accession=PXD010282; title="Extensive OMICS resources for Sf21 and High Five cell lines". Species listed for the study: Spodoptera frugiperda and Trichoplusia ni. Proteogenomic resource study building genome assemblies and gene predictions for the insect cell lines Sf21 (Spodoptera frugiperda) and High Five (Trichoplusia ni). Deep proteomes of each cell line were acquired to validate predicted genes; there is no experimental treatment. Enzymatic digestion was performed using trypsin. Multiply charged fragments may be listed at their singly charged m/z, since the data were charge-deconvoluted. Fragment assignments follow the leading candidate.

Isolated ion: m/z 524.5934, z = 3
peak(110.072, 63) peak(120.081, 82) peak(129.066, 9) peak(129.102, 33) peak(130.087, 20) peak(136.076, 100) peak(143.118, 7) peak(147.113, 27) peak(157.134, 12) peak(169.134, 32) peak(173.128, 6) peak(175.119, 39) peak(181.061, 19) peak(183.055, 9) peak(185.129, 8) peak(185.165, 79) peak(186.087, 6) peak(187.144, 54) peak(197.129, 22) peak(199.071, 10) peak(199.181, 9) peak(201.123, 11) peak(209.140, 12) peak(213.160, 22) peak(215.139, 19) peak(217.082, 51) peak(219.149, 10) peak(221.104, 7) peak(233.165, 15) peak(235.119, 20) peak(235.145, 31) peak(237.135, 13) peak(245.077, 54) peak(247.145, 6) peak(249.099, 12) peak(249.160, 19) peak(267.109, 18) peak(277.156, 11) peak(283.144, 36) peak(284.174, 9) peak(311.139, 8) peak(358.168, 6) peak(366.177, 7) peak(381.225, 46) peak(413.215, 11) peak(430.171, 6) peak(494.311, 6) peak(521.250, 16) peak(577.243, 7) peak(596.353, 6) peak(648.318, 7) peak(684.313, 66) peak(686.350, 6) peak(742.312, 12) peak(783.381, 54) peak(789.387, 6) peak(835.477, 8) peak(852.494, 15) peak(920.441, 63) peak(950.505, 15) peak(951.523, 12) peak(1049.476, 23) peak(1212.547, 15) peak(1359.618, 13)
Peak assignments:
110.072 imm H
120.081 imm F
136.076 imm Y
175.119 y1
185.165 a2
209.140 internal-HV-CO
213.160 b2
219.149 internal-VF-CO
237.135 internal-HV
247.145 internal-VF
249.099 internal-EH-H2O
267.109 internal-EH
283.144 internal-FY-CO
311.139 internal-FY
366.177 internal-EHV
430.171 internal-YEH
521.250 y4
577.243 internal-FYEH
684.313 y5
783.381 y6
789.387 b6
920.441 y7
1049.476 y8
1212.547 y9
1359.618 y10
Sequence: IVFYEHVYC[Carbamidomethyl]VSR (very strong, 99%)
Modified residues: carbamidomethylation on C9
Elemental formula: C73H106N18O19S
Theoretical neutral mass: 1570.7602 Da
Matched intensity: 53%
Residues whose order the peaks leave open: I1-V2, C9-S11